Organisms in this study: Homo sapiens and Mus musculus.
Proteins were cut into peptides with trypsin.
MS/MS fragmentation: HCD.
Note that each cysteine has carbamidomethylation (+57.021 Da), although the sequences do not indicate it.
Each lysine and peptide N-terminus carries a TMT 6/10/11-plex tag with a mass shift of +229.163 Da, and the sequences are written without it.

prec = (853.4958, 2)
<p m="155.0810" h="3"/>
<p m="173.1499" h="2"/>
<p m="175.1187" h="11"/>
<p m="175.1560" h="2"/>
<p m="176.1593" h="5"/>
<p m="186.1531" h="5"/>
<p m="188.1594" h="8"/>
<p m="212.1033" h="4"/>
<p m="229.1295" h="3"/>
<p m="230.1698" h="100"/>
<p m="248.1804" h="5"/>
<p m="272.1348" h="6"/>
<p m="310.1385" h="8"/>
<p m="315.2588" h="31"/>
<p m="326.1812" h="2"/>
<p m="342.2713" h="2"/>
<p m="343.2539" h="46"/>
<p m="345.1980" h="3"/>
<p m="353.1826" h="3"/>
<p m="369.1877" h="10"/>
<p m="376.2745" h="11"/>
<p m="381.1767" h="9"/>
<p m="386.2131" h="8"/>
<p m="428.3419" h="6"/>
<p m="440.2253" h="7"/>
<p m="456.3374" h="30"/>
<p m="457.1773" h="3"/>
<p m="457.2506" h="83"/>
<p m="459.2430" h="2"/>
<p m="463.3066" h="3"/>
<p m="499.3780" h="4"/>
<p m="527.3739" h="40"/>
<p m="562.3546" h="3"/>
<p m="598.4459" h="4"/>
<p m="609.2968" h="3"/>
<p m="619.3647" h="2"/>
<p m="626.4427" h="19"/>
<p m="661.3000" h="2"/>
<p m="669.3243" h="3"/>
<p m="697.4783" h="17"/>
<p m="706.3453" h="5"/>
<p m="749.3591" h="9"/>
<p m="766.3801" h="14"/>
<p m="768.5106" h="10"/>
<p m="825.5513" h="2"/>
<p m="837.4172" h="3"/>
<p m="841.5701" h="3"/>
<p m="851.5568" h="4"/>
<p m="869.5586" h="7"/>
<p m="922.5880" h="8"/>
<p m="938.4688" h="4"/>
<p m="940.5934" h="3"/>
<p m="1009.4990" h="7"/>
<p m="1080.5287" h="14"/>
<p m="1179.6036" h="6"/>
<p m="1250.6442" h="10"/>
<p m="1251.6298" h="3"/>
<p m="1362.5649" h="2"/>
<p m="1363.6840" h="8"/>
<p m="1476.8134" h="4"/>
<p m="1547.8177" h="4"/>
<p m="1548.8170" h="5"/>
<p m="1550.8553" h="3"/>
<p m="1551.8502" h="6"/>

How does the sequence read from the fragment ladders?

In neutral form, the 2+ precursor at m/z 853.4958 has a mass of 1704.977 Da.

y ions, from the C-terminus, starting at water plus a proton (19.018):
y1 175.1187: +156.1009 = R
y3 386.2131: +211.0944 = a gap that may be N + P (this step gives no order)
y4 457.2506: +71.0375 = A
y6 669.3243: +212.0737 = a gap that may be D + P (this step gives no order)
y7 766.3801: +97.0558 = P
y8 837.4172: +71.0371 = A
y9 938.4688: +101.0516 = T
y10 1009.4990: +71.0302 = A
y11 1080.5287: +71.0297 = A
y12 1179.6036: +99.0749 = V
y13 1250.6442: +71.0406 = A
From the last y ion to the intact peptide (MH+): 455.34 = possibly L/I + L/I, after taking off the terminal +229.16

Reading from the N-terminal end, the b series starts at a proton (1.007):
b1 343.2539: +342.2466 = L/I with the terminal +229.16
b2 456.3374: +113.0835 = L/I
b3 527.3739: +71.0365 = A
b4 626.4427: +99.0688 = V
b5 697.4783: +71.0356 = A
b6 768.5106: +71.0323 = A
b7 869.5586: +101.0480 = T
b8 940.5934: +71.0348 = A

These singly charged ions give only part of the sequence: LLAVAATAP[gap 212.0737]A[gap 211.0944]R. I and L are not distinguished.

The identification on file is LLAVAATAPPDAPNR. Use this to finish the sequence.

PD accounts for the 212.0737 gap (calc. 212.080).
PN accounts for the 211.0944 gap (calc. 211.096).
Whole peptide: calculated 1704.973 Da, measured 1704.977.

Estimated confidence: near certain, 99%
Peak annotations: 175.1187 -> y1, 386.2131 -> y3, 457.2506 -> y4, 669.3243 -> y6, 766.3801 -> y7, 837.4172 -> y8, 938.4688 -> y9, 1009.4990 -> y10, 1080.5287 -> y11, 1179.6036 -> y12, 1250.6442 -> y13, 343.2539 -> b1, 456.3374 -> b2, 527.3739 -> b3, 626.4427 -> b4, 697.4783 -> b5, 768.5106 -> b6, 869.5586 -> b7, 940.5934 -> b8, 272.1348 -> y2-NH3, 369.1877 -> y3-NH3, 440.2253 -> y4-NH3, 749.3591 -> y7-NH3, 851.5568 -> b7-H2O, 922.5880 -> b8-H2O, 315.2588 -> a1, 428.3419 -> a2, 499.3780 -> a3, 598.4459 -> a4, 841.5701 -> a7, 212.1033 -> PN internal, 310.1385 -> PPD internal, 381.1767 -> APPD internal, 230.1698 -> tag ion